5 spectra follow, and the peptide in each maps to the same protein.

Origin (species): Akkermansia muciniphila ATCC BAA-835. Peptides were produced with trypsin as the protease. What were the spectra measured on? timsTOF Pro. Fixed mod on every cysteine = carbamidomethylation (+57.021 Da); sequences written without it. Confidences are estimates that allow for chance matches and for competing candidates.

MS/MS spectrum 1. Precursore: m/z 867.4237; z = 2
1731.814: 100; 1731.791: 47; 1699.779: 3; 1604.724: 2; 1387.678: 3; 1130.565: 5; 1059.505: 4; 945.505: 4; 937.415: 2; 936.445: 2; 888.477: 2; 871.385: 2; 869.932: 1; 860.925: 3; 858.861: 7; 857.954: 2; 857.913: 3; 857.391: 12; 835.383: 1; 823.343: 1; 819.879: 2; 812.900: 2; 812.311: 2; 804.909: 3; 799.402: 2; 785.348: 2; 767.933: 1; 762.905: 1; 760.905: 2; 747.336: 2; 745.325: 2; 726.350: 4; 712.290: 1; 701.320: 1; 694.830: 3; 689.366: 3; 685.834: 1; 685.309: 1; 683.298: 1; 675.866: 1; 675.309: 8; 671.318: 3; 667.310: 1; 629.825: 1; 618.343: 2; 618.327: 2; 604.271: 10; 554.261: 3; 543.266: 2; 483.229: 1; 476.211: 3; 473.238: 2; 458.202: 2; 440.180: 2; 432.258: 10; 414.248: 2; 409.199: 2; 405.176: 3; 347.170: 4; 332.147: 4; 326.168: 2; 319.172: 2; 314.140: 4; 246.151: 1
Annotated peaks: 432.258 [y3]; 618.343 [y4]; 689.366 [y5]; 888.477 [y7]; 945.505 [y8]; 1130.565 [y10]; 629.825 [y11 2+]; 1387.678 [y12]; 347.170 [b4]; 476.211 [b5]; 604.271 [b6]; 675.309 [b7]; 414.248 [y3-H2O]; 685.834 [y12-NH3 2+]; 458.202 [b5-H2O]
Proposed peptides:
1. GAAFEQANGAQAWWVK, probability 99%

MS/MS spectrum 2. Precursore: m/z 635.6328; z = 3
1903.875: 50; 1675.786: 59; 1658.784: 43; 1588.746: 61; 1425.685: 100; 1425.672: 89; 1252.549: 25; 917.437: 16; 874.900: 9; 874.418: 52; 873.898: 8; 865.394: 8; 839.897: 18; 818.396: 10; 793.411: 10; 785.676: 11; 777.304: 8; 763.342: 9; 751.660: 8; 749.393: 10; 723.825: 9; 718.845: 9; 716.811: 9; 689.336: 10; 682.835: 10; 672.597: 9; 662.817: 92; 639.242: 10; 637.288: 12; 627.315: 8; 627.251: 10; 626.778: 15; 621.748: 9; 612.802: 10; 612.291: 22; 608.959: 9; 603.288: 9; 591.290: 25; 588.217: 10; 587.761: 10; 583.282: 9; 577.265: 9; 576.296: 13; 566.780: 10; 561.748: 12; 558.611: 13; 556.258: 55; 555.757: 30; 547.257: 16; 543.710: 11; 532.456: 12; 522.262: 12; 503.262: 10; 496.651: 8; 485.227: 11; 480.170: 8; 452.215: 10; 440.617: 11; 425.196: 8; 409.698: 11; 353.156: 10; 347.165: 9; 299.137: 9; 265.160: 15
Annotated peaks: 347.165 [y3]; 591.290 [y5]; 865.394 [y7]; 555.757 [y10 2+]; 612.291 [y11 2+]; 662.817 [y12 2+]; 1425.685 [y13]; 1588.746 [y14]; 1675.786 [y15]; 873.898 [y16 2+]; 917.437 [y17 2+]; 603.288 [y11-H2O 2+]; 1658.784 [y15-NH3]; 299.137 [b4-H2O]
Proposed peptides:
1. ASASYTTLTSGHHLMGDR, probability 99%

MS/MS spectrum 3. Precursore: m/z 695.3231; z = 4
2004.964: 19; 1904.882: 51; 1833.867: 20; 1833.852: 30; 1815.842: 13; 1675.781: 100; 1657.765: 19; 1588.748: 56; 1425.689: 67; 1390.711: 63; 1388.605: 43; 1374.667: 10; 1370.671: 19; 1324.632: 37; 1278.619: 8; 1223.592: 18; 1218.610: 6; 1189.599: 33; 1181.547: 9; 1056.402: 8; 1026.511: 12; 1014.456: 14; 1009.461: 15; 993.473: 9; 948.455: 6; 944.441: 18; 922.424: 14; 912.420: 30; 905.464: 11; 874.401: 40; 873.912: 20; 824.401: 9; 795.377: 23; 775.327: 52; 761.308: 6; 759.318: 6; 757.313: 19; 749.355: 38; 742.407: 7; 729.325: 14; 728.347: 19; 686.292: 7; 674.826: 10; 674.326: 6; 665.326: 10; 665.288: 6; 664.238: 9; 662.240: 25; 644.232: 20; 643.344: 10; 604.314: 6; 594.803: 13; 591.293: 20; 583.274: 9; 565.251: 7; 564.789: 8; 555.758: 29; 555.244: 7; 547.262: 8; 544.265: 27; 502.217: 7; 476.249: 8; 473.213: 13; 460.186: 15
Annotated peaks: 591.293 [y5]; 728.347 [y6]; 922.424 [y8]; 1009.461 [y9]; 555.758 [y10 2+]; 1223.592 [y11]; 1324.632 [y12]; 1425.689 [y13]; 1588.748 [y14]; 1675.781 [y15]; 873.912 [y16 2+]; 1833.852 [y17]; 1904.882 [y18]; 460.186 [b4]; 662.240 [b6]; 775.327 [b7]; 874.401 [b8]; 1657.765 [y15-H2O]; 1815.842 [y17-H2O]; 944.441 [y18-NH3 2+]; 993.473 [y19-H2O 2+]; 644.232 [b6-H2O]; 757.313 [b7-H2O]; 1014.456 [b10-H2O]
Proposed peptides:
1. LCDAN[Deamidated]SIVASASYTTLTSGHHLMGDR, probability 95%

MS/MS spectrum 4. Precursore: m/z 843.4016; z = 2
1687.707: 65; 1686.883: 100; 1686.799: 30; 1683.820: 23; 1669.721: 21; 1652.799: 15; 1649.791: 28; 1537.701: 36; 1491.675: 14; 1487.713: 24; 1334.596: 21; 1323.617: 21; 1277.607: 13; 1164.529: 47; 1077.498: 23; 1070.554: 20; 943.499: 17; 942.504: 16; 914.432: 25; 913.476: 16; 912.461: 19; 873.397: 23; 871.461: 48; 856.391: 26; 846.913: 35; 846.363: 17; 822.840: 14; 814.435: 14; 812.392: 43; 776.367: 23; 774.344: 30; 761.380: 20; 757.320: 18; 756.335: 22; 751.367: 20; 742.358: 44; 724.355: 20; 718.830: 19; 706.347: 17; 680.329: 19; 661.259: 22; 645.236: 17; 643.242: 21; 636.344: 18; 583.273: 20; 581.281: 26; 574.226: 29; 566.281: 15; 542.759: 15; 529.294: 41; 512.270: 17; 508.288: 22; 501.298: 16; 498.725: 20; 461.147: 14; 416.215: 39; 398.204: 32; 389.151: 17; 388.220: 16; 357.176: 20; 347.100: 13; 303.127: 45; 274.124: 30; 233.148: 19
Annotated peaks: 233.148 [y2]; 742.358 [y7]; 912.461 [y9]; 274.124 [b2]; 389.151 [b3]; 574.226 [b5]; 661.259 [b6]; 774.344 [b7]; 566.281 [y5-H2O]; 724.355 [y7-H2O]; 643.242 [b6-H2O]; 756.335 [b7-H2O]; 757.320 [b7-NH3]; 856.391 [b8-NH3]; 1334.596 [b13-H2O]; 347.100 [internal CDA]
Proposed peptides:
1. LCDANSIVASASYTTL, probability 99%

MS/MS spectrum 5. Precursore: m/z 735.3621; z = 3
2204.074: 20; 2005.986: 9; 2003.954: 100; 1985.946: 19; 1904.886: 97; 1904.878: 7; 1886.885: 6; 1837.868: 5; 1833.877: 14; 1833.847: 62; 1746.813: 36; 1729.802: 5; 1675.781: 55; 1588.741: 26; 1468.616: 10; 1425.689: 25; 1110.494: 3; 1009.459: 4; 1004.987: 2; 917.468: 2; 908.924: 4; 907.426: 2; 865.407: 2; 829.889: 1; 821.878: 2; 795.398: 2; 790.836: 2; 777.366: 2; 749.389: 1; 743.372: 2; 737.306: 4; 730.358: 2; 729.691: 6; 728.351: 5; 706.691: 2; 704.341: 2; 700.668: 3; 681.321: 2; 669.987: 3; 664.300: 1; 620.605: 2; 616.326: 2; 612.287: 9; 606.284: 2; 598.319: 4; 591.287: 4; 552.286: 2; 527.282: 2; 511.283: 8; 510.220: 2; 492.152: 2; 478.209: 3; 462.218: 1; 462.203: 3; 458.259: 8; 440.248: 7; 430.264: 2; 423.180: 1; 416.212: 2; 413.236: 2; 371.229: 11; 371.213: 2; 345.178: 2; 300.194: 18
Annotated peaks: 478.209 [y4]; 591.287 [y5]; 728.351 [y6]; 865.407 [y7]; 1009.459 [y9]; 1110.494 [y10]; 1425.689 [y13]; 1588.741 [y14]; 1675.781 [y15]; 1746.813 [y16]; 1833.847 [y17]; 1904.886 [y18]; 2003.954 [y19]; 300.194 [b3]; 371.229 [b4]; 458.259 [b5]; 616.326 [b7]; 704.341 [y13-H2O 2+]; 829.889 [y15-NH3 2+]; 1729.802 [y16-NH3]; 908.924 [y17-NH3 2+]; 1886.885 [y18-H2O]; 1985.946 [y19-H2O]; 440.248 [b5-H2O]; 511.283 [b6-H2O]; 598.319 [b7-H2O]; 430.264 [a5]; 729.691 [p-NH3 3+]; 2204.074 [p]
Proposed peptides:
1. SIVASASYTTLTSGHHLMGDR, probability 99%

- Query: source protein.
  Uncharacterized protein (Amuc_0435, B2UNG1).

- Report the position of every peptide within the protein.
  LCDANSIVASASYTTL (84-99), LCDANSIVASASYTTLTSGHHLMGDR (84-109), SIVASASYTTLTSGHHLMGDR (89-109), ASASYTTLTSGHHLMGDR (92-109), GAAFEQANGAQAWWVK (223-238).

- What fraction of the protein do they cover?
  Coverage by residue: 42 of 294 (14%).